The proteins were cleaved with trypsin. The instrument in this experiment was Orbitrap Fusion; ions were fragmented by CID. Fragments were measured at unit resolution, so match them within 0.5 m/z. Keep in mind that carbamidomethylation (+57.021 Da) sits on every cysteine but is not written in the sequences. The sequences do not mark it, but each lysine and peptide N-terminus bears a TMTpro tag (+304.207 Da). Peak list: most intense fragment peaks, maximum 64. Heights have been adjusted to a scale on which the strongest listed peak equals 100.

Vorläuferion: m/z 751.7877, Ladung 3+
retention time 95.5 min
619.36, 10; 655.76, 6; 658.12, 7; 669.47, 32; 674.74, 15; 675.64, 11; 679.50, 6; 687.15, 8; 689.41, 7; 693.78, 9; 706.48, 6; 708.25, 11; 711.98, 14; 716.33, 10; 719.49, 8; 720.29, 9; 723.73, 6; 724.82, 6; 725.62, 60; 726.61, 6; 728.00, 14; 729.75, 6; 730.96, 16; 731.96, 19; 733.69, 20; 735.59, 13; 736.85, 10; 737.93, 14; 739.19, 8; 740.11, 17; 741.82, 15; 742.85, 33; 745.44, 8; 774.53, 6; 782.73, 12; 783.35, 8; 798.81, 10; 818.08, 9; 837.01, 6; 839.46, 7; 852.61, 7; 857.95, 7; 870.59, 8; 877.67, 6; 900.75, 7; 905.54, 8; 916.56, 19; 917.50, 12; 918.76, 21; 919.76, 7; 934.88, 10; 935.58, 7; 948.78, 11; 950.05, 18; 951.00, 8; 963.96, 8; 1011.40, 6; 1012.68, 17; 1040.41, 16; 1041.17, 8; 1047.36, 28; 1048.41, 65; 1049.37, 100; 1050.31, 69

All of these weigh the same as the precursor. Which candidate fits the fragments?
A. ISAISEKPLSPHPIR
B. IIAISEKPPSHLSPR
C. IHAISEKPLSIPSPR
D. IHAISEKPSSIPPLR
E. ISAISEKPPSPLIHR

Choice A, ISAISEKPLSPHPIR. Looking at matched b and y ions, we get 15 for A, 4 for B, 4 for C, 5 for D and 10 for E.

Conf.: 0.99
Peak annotations: 669.47 -> b7(2+), 918.76 -> y14(2+), 916.56 -> y8, 1040.41 -> b14(2+), 917.50 -> y8 M+1, 619.36 -> y5, 818.08 -> b10(2+), 905.54 -> b6, 839.46 -> y12(2+), 706.48 -> y6